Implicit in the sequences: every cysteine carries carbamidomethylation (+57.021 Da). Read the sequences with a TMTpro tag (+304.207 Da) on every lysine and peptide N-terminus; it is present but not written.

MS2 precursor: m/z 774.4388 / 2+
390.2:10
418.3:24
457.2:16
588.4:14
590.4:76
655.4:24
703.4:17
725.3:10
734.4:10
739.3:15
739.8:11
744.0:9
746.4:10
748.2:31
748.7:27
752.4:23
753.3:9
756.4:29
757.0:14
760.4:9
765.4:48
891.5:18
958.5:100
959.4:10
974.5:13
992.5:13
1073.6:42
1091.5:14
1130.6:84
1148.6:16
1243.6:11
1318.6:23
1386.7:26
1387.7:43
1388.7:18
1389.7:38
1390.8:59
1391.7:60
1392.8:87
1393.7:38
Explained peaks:
mz,ion
457.2,y5
958.5,y10
1073.6,y11
1130.6,y12
418.3,b1
590.4,b3
891.5,b6
992.5,b7
1091.5,b8
1148.6,b9
752.4,y8-H2O
760.4,b5-H2O
974.5,b7-H2O
390.2,a1
765.4,p-H2O 2+
753.3,y8-H2O isotope
959.4,y10 isotope
Top hit: LGDSTLTVGPGAR
Certainty: 0.99
Modified residues: only the fixed ones
Monoisotopic mass: 1546.8640 Da
Error: -0.6 ppm
Explained intensity: 46%
Bond coverage: 7 of 12
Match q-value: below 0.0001
Taxon: Streptomyces formicae
Order taken from the database: S4-L6, P10-R13

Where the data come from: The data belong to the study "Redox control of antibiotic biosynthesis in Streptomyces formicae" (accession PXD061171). Organism: Streptomyces formicae. The sample: material: whole-cell biomass; medium: SFM agar; time: 5 days growth. Enzyme used for proteolysis: trypsin. Note that the data were acquired on Orbitrap Eclipse with CID fragmentation. Low-resolution MS/MS; allow 0.5 m/z on fragment masses.